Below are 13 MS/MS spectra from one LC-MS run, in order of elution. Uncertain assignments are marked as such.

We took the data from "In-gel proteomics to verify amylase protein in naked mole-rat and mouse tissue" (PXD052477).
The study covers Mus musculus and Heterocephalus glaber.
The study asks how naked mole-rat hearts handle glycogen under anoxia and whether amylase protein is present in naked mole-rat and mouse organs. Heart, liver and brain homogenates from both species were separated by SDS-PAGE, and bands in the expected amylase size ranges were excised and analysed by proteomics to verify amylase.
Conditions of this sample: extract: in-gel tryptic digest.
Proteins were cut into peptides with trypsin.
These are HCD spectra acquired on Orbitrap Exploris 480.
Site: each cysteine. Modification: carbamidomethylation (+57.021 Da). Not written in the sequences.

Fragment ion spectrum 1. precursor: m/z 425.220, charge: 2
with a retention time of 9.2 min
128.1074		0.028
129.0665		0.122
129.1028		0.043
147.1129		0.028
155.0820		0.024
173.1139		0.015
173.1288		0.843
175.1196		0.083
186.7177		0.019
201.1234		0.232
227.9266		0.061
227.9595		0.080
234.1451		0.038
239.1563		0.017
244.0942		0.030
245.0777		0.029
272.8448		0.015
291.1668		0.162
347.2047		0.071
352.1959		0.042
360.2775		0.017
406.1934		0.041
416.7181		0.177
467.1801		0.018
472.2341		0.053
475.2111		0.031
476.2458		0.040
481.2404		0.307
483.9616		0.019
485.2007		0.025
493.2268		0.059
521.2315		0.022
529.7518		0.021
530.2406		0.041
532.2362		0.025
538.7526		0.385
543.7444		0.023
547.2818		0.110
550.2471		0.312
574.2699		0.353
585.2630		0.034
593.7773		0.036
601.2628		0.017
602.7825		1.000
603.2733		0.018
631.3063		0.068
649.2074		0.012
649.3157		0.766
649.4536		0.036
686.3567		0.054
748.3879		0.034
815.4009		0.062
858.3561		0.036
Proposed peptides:
1) TVVGSDGSK	very strong, 99%
Neutral mass: 848.425 Da
Labelled peaks:
129.1028	y1-18
147.1129	y1
173.1288	a2
201.1234	b2
234.1451	y2
291.1668	y3
406.1934	y4
475.2111	y5-18
493.2268	y5
532.2362	y6-18
550.2471	y6
631.3063	y7-18
649.3157	y7
748.3879	y8

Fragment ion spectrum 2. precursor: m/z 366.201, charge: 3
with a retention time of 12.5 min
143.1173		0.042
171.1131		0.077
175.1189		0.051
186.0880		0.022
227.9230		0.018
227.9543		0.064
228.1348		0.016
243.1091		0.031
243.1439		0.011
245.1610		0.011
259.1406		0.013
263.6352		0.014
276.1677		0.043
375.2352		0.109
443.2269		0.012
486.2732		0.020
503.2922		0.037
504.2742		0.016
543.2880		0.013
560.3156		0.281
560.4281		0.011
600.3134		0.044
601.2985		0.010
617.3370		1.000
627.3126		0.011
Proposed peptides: no reliable match
Neutral mass: 1095.581 Da

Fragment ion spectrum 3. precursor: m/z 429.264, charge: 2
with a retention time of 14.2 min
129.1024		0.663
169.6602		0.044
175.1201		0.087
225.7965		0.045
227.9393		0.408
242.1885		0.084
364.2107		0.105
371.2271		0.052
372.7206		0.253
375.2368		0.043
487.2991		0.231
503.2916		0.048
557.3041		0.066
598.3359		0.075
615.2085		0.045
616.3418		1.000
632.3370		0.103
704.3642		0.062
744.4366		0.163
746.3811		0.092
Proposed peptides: unidentified
Neutral mass: 856.513 Da

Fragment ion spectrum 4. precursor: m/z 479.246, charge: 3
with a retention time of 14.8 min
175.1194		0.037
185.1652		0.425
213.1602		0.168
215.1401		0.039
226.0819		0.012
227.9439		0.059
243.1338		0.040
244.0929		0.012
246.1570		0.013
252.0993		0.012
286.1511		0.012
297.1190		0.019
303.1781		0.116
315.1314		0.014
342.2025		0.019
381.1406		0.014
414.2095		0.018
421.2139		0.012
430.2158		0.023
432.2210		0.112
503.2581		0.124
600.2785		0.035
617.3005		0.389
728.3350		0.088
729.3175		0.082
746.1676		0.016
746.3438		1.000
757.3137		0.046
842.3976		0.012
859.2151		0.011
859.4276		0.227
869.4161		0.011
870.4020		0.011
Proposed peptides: no confident match
Neutral mass: 1434.716 Da
Part of the spectrum fits: VLENAEGAR [z=2] - y1 175.1194, b2 213.1602, y2 246.1570, y3 303.1781, b3 342.2025, y4 432.2210, y5 503.2581, y6 617.3005, y7 746.3438, y8 859.4276

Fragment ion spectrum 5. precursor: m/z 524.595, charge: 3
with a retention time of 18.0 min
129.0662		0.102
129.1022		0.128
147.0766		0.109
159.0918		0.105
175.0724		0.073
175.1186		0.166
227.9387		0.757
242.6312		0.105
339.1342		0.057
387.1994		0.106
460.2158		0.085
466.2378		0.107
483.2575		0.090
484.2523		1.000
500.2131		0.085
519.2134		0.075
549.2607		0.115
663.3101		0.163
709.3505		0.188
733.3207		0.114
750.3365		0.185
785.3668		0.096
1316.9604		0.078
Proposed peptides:
1) KEQPPELSNGESTR	strong, 90%
Neutral mass: 1570.763 Da
Labelled peaks:
175.1186	y1
483.2575	b4
549.2607	y5
663.3101	y6
709.3505	b6
750.3365	y7

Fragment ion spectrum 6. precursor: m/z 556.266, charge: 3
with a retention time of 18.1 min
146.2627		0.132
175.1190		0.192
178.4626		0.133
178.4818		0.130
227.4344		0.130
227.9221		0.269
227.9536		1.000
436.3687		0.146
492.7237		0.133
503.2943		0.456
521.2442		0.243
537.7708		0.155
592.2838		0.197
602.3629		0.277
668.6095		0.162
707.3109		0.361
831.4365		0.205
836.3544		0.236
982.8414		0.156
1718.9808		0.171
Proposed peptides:
1) RYNSADEDNVTQVR	very strong, 99%
Neutral mass: 1665.776 Da
Labelled peaks:
175.1190	y1
503.2943	y4
521.2442	b4
592.2838	b5
602.3629	y5
707.3109	b6
831.4365	y7
836.3544	b7

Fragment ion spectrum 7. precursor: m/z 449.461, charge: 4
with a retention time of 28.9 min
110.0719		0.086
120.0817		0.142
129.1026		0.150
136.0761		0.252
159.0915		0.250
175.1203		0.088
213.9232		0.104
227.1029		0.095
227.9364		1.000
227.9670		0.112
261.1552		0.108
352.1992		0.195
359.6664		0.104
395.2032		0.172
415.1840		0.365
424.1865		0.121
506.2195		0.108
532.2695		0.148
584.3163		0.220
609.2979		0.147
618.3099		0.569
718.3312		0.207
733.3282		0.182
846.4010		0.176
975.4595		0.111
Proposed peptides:
1) KIDQNWYEGEHYGR	strong, 90%
Neutral mass: 1793.815 Da
Labelled peaks:
110.0719	H immonium
136.0761	Y immonium
159.0915	W immonium
175.1203	y1
359.6664	y6^2
395.2032	y3
415.1840	y7-18^2
424.1865	y7^2
532.2695	y4
718.3312	y6

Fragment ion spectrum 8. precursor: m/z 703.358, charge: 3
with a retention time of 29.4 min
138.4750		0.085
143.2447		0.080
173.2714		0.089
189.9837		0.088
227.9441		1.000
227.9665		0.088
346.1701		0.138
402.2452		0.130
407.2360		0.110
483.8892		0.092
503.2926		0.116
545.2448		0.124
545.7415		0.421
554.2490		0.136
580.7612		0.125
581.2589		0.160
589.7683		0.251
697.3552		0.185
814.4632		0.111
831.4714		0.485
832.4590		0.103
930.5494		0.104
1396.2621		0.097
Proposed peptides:
1) QAGGREHAGGADAVQTVTGGLR	weak, 60%
Neutral mass: 2107.052 Da
Labelled peaks:
402.2452	y4
407.2360	y8-18^2
503.2926	y5
545.2448	b12-18^2
545.7415	b12-17^2
554.2490	b12^2
580.7612	b13-18^2
581.2589	b13-17^2
589.7683	b13^2
697.3552	precursor-18^3
831.4714	y8

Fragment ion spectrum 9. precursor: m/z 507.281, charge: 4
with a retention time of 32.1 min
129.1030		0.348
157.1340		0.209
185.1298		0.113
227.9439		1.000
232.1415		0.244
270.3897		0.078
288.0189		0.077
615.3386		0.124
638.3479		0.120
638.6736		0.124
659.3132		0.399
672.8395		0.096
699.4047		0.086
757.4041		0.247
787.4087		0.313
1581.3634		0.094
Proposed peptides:
1) LAAEKGIDLTQVKGTGPDGR	strong, 90%
Neutral mass: 2025.095 Da
Labelled peaks:
157.1340	a2
185.1298	b2
232.1415	y2
638.3479	y19^3
659.3132	y7
757.4041	y15^2
787.4087	y8

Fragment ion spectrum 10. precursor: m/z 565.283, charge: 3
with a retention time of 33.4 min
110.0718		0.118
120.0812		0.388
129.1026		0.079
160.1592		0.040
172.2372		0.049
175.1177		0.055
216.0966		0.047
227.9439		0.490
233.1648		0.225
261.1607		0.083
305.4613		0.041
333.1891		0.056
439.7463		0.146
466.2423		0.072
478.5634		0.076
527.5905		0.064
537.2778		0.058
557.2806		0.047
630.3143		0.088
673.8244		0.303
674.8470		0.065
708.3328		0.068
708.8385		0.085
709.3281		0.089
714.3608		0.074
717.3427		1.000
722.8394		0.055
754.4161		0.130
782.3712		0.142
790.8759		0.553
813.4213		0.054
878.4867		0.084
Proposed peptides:
1) IFSSEHDIFRESAR	very strong, 99%
Neutral mass: 1692.827 Da
Labelled peaks:
110.0718	H immonium
120.0812	F immonium
175.1177	y1
233.1648	a2
261.1607	b2
333.1891	y3
439.7463	y7^2
478.5634	y12^3
527.5905	y13^3
557.2806	y9-17^2
630.3143	y10^2
673.8244	y11^2
708.3328	y12-18^2
708.8385	y12-17^2
717.3427	y12^2
782.3712	y13-17^2
790.8759	y13^2
878.4867	y7

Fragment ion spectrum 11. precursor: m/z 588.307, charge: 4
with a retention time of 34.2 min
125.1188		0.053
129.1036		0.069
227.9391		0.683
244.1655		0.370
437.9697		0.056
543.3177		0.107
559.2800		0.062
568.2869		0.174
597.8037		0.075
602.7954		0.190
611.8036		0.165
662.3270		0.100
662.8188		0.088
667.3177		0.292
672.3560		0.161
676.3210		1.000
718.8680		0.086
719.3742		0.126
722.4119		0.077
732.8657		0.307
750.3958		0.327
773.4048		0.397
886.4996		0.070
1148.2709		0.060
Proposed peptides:
1) GRAVAGTHPSGSGSELLTEEGLPK	strong, 90%
Neutral mass: 2349.199 Da
Labelled peaks:
129.1036	y1-18
244.1655	y2
543.3177	y5
559.2800	b13-18^2
568.2869	b13^2
602.7954	b14-18^2
611.8036	b14^2
667.3177	b15-18^2
672.3560	y6
676.3210	b15^2
722.4119	a8
732.8657	b16^2
750.3958	b8
773.4048	y7
886.4996	y8

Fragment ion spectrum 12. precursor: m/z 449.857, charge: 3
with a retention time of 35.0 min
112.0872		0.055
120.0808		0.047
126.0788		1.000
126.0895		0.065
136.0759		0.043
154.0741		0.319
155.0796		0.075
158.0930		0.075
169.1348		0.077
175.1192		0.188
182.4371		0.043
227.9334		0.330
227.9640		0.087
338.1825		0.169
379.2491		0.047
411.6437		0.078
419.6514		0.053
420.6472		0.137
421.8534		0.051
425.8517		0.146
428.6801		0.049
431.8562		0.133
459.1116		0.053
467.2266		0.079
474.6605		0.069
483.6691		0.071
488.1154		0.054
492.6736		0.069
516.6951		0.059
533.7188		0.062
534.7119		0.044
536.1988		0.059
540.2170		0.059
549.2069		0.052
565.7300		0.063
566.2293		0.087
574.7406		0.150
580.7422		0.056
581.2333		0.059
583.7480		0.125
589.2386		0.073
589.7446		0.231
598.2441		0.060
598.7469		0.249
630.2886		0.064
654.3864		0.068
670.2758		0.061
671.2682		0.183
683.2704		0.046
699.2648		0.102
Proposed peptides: no peptide assigned
Neutral mass: 1346.549 Da

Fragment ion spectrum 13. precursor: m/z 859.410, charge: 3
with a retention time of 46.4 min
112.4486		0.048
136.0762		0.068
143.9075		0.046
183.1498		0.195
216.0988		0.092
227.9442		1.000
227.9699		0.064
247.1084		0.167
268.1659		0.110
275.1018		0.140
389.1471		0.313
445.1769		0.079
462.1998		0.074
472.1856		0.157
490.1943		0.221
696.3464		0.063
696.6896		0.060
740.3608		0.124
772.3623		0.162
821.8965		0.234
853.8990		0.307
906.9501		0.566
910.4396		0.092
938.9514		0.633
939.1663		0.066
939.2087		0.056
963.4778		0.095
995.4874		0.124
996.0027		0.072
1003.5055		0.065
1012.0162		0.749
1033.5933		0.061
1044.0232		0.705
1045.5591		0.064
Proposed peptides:
1) (pyro)-QYNTPIGLYSAESLREM(ox)AQSYR	strong, 90%
Neutral mass: 2575.208 Da
Labelled peaks:
136.0762	Y immonium
216.0988	internal NT
247.1084	a2
268.1659	internal PIG
275.1018	b2
389.1471	b3
462.1998	a4
472.1856	b4-18
490.1943	b4
740.3608	y13-64^2
772.3623	y13^2
821.8965	y14-64^2
853.8990	y14^2
906.9501	y16-64^2
910.4396	y15^2
938.9514	y16^2
995.4874	y17^2
1012.0162	y18-64^2
1044.0232	y18^2